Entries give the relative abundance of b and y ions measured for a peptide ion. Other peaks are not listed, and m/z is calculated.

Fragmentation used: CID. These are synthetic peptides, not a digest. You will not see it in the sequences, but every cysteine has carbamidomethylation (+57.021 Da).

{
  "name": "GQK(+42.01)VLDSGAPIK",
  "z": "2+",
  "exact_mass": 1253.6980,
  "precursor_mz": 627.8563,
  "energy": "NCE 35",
  "peaks": [[186.0873,30,"b2"],[260.1969,20,"y2"],[356.1928,569,"b3"],[357.2496,929,"y3"],[428.2867,180,"y4"],[455.2613,310,"b4"],[485.3082,160,"y5"],[498.2614,20,"b10++"],[535.3162,609,"y10++"],[568.3453,230,"b5"],[572.3402,260,"y6"],[599.3455,30,"y11++"],[683.3723,120,"b6"],[687.3672,460,"y7"],[770.4043,90,"b7"],[800.4512,849,"y8"],[827.4258,110,"b8"],[898.4629,799,"b9"],[899.5197,999,"y9"],[995.5156,10,"b10"],[1069.6252,330,"y10"],[1108.5997,320,"b11"]]
}

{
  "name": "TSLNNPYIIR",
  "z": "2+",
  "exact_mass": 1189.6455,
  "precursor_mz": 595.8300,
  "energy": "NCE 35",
  "peaks": [[175.1190,70,"y1"],[189.0870,40,"b2"],[288.2030,300,"y2"],[302.1711,30,"b3"],[388.2267,20,"y6++"],[401.2871,180,"y3"],[416.2140,110,"b4"],[445.2481,20,"y7++"],[501.7902,490,"y8++"],[530.2569,260,"b5"],[545.3062,70,"y9++"],[564.3504,130,"y4"],[627.3097,10,"b6"],[661.4032,999,"y5"],[775.4461,490,"y6"],[790.3730,40,"b7"],[889.4890,500,"y7"],[903.4570,90,"b8"],[1002.5731,160,"y8"],[1016.5411,80,"b9"]]
}

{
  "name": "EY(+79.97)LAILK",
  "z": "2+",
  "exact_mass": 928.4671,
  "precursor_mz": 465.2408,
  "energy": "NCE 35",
  "peaks": [[147.1128,90,"y1"],[260.1969,999,"y2"],[373.0795,799,"b2"],[444.3181,170,"y4"],[486.1636,20,"b3"],[557.4021,160,"y5"],[670.2848,50,"b5"],[783.3688,40,"b6"]]
}

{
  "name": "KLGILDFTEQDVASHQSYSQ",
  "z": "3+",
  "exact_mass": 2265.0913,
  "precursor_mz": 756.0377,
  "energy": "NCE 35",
  "peaks": [[234.1084,60,"y2"],[397.1718,40,"y3"],[503.7331,10,"y9++"],[573.3137,10,"b10++"],[612.2624,20,"y5"],[625.2758,30,"y11++"],[630.8271,50,"b11++"],[640.4028,20,"b6"],[680.3614,70,"b12++"],[689.7971,10,"y12++"],[715.8799,50,"b13++"],[740.3210,40,"y13++"],[749.3213,10,"y6"],[787.4713,20,"b7"],[827.9254,30,"b15++"],[836.3533,40,"y7"],[871.3687,10,"y15++"],[888.5189,10,"b8"],[891.9547,90,"b16++"],[907.3904,60,"y8"],[927.9106,20,"y16++"],[935.4707,350,"b17++"],[1006.4589,10,"y9"],[1012.9634,70,"y18++"],[1017.5615,999,"b9"],[1060.5184,699,"b19++"],[1069.5055,70,"y19++"]]
}

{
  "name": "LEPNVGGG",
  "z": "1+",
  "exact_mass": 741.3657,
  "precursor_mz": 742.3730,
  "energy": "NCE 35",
  "peaks": [[289.1506,10,"y4"],[500.2463,999,"y6"],[553.2980,260,"b5"],[610.3195,80,"b6"],[667.3409,50,"b7"]]
}

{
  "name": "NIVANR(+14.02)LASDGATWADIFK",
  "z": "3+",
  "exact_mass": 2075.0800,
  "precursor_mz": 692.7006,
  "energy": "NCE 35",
  "peaks": [[228.1343,100,"b2"],[294.1812,70,"y2"],[327.2027,80,"b3"],[341.7034,20,"b6++"],[390.2080,10,"y6++"],[398.2398,40,"b4"],[407.2653,30,"y3"],[433.7640,120,"b8++"],[440.7318,140,"y7++"],[476.2504,10,"y8++"],[477.2800,40,"b9++"],[512.2827,10,"b5"],[522.2922,150,"y4"],[534.7935,110,"b10++"],[562.2745,20,"y10++"],[563.3042,140,"b11++"],[593.3293,280,"y5"],[598.8228,380,"b12++"],[605.7906,70,"y11++"],[641.3091,70,"y12++"],[649.3466,350,"b13++"],[682.3995,40,"b6"],[697.8512,10,"y13++"],[742.3862,150,"b14++"],[777.9048,160,"b15++"],[779.4086,350,"y6"],[782.9095,30,"y14++"],[795.4835,30,"b7"],[835.4183,100,"b16++"],[839.9310,140,"y15++"],[866.5207,250,"b8"],[875.4496,310,"y16++"],[880.4564,300,"y7"],[891.9603,999,"b17++"],[924.9838,709,"y17++"],[951.4935,40,"y8"],[953.5527,20,"b9"],[965.4945,280,"b18++"],[981.5258,30,"y18++"],[1008.5149,70,"y9"],[1068.5796,40,"b10"],[1123.5419,30,"y10"],[1125.6011,20,"b11"],[1196.6382,70,"b12"],[1210.5739,60,"y11"],[1281.6110,20,"y12"]]
}

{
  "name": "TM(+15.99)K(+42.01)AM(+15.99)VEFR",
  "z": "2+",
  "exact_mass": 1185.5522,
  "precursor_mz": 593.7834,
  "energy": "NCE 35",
  "peaks": [[175.1190,40,"y1"],[249.0903,170,"b2"],[322.1874,420,"y2"],[384.6891,10,"y6++"],[419.1959,280,"b3"],[433.1933,30,"b7++"],[451.2299,340,"y3"],[469.7419,240,"y7++"],[490.2330,180,"b4"],[506.7275,20,"b8++"],[543.2595,250,"y8++"],[550.2984,270,"y4"],[637.2684,100,"b5"],[697.3338,380,"y5"],[736.3368,120,"b6"],[768.3709,749,"y6"],[865.3794,150,"b7"],[938.4764,999,"y7"],[1012.4478,60,"b8"]]
}

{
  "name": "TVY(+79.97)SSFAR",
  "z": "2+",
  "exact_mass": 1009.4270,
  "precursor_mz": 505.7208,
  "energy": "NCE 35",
  "peaks": [[175.1190,10,"y1"],[201.1234,130,"b2"],[246.1561,20,"y2"],[393.2245,30,"y3"],[444.1530,90,"b3"],[455.1969,60,"y7++"],[480.2565,40,"y4"],[531.1851,10,"b4"],[567.2885,120,"y5"],[810.3182,999,"y6"],[836.3226,10,"b7"]]
}

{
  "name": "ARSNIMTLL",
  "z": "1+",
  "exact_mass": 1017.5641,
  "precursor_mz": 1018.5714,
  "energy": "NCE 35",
  "peaks": [[315.1775,125,"b3"],[429.2205,175,"b4"],[542.3045,75,"b5"],[590.3582,50,"y5"],[673.3450,125,"b6"],[704.4011,75,"y6"],[774.3927,225,"b7"],[887.4767,999,"b8"]]
}

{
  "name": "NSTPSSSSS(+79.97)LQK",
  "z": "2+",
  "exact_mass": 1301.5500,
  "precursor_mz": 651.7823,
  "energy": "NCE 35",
  "peaks": [[202.0822,120,"b2"],[275.1714,50,"y2"],[303.1299,80,"b3"],[388.2554,10,"y3"],[452.1946,40,"y8++"],[487.2147,10,"b5"],[500.7210,370,"y9++"],[551.2448,320,"y10++"],[555.2538,10,"y4"],[574.2467,10,"b6"],[594.7608,200,"y11++"],[642.2858,10,"y5"],[729.3179,40,"y6"],[748.3108,30,"b8"],[816.3499,20,"y7"],[903.3819,50,"y8"],[1000.4347,999,"y9"],[1101.4824,80,"y10"],[1156.4518,20,"b11"]]
}

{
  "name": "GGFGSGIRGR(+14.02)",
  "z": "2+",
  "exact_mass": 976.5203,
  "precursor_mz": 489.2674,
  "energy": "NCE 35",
  "peaks": [[189.1346,629,"y1"],[246.1561,889,"y2"],[262.1186,310,"b3"],[286.6850,300,"y5++"],[319.1401,240,"b4"],[330.2010,360,"y6++"],[358.7117,889,"y7++"],[366.6930,190,"b8++"],[395.2037,200,"b9++"],[402.2572,340,"y3"],[406.1721,340,"b5"],[432.2459,909,"y8++"],[460.7567,999,"y9++"],[463.1936,220,"b6"],[515.3412,80,"y4"],[572.3627,210,"y5"],[576.2776,50,"b7"],[659.3947,120,"y6"],[716.4162,280,"y7"],[732.3787,599,"b8"],[789.4002,809,"b9"]]
}

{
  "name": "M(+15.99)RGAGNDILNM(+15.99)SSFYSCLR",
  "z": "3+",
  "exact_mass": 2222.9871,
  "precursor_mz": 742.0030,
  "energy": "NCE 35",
  "peaks": [[288.2030,40,"y2"],[304.1438,10,"b2"],[349.6682,20,"y5++"],[359.6505,50,"b7++"],[416.1925,70,"b8++"],[423.2024,20,"y6++"],[432.2024,30,"b4"],[448.2337,180,"y3"],[466.7184,10,"y7++"],[472.7346,100,"b9++"],[489.2238,20,"b5"],[510.2344,20,"y8++"],[529.7560,110,"b10++"],[535.2657,579,"y4"],[583.7521,120,"y9++"],[603.2668,450,"b6"],[640.7736,410,"y10++"],[646.7897,250,"b12++"],[690.3057,300,"b13++"],[697.3156,390,"y11++"],[698.3290,719,"y5"],[718.2937,270,"b7"],[753.8576,30,"y12++"],[763.8400,210,"b14++"],[811.3711,30,"y13++"],[831.3777,490,"b8"],[845.3975,999,"y6"],[868.3925,20,"y14++"],[888.8876,210,"b16++"],[896.9033,40,"y15++"],[932.4294,529,"y7"],[944.4619,420,"b9"],[960.9326,50,"y17++"],[968.9030,70,"b17++"],[1019.4615,490,"y8"],[1025.4449,310,"b18++"],[1038.9832,30,"y18++"],[1058.5048,120,"b10"],[1166.4969,140,"y9"],[1205.5402,20,"b11"],[1280.5398,180,"y10"],[1393.6239,50,"y11"]]
}

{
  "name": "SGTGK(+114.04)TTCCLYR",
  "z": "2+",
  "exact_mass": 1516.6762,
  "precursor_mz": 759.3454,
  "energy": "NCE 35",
  "peaks": [[303.1299,20,"b4"],[338.1823,180,"y2"],[451.2664,80,"y3"],[454.2005,10,"b8++"],[545.2678,300,"b5"],[590.7579,20,"b10++"],[608.2841,170,"y8++"],[611.2970,230,"y4"],[636.7948,440,"y9++"],[646.3155,180,"b6"],[672.2896,30,"b11++"],[687.3187,340,"y10++"],[715.8294,70,"y11++"],[747.3632,60,"b7"],[771.3276,270,"y5"],[872.3753,490,"y6"],[907.3938,80,"b8"],[973.4230,999,"y7"],[1067.4244,50,"b9"],[1180.5085,130,"b10"],[1215.5609,50,"y8"],[1272.5824,60,"y9"],[1343.5719,160,"b11"]]
}